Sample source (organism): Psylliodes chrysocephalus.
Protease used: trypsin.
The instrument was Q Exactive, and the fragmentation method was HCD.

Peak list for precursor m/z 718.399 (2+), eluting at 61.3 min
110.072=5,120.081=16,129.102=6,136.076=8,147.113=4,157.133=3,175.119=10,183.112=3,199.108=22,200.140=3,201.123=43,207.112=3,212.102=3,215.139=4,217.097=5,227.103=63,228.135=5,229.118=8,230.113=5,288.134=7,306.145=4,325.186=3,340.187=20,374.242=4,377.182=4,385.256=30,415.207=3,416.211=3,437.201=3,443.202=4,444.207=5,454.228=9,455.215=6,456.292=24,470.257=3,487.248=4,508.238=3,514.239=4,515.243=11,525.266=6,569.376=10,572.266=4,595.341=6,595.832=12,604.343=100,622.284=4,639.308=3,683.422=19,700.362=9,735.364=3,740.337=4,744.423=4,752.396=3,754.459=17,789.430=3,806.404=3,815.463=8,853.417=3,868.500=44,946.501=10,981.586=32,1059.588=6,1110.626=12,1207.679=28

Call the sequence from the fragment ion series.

The neutral mass calculated from the precursor m/z 718.399 and charge 2+ is 1434.783 Da.

y ladder, starting at 19.018 for water plus a proton, read from the C-terminus:
y1 175.119: +156.101 = R
y3 385.256: +210.137 = a gap consistent with L/I + P
y4 456.292: +71.036 = A
y5 569.376: +113.084 = L/I
y6 683.422: +114.046 = N
y7 754.459: +71.037 = A
y8 868.500: +114.041 = N
y9 981.586: +113.086 = L/I
y10 1110.626: +129.040 = E
y11 1207.679: +97.053 = P
What is left from the last y ion to MH+: 228.11 = a gap consistent with D + L/I, or E + V, or M + P

For the b series, read from the N-terminus and start from a proton (1.007):
b2 229.118: +228.111 = a gap consistent with D + L/I, or E + V, or M + P
b4 455.215: +226.097 = a gap consistent with E + P

Result: [gap 228.111]PELNANLA[gap 210.137]R, incomplete where a mass is shown. L stands for leucine or isoleucine, which have the same mass.

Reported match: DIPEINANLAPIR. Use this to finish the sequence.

DI weighs 228.111, for the gap of 228.111.
PI weighs 210.137, for the gap of 210.137.
Peptide mass: 1434.783 Da (calculated).

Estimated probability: 0.99
Ions assigned:
mz,ion
604.343,y11²⁺
227.103,internal-PE
868.500,y8
201.123,a2
981.586,y9
385.256,y3
1207.679,y11
456.292,y4
199.108,internal-PE-CO
340.187,internal-IPE
683.422,y6
754.459,y7
1110.626,y10
595.832,y11-NH3²⁺
175.119,y1
569.376,y5
454.228,internal-PEIN
229.118,b2
595.341,y11-H2O²⁺
455.215,b4
525.266,internal-PEINA
228.135,internal-IN
735.364,b7-H2O
639.308,internal-PEINAN
437.201,b4-H2O
200.140,internal-IN-CO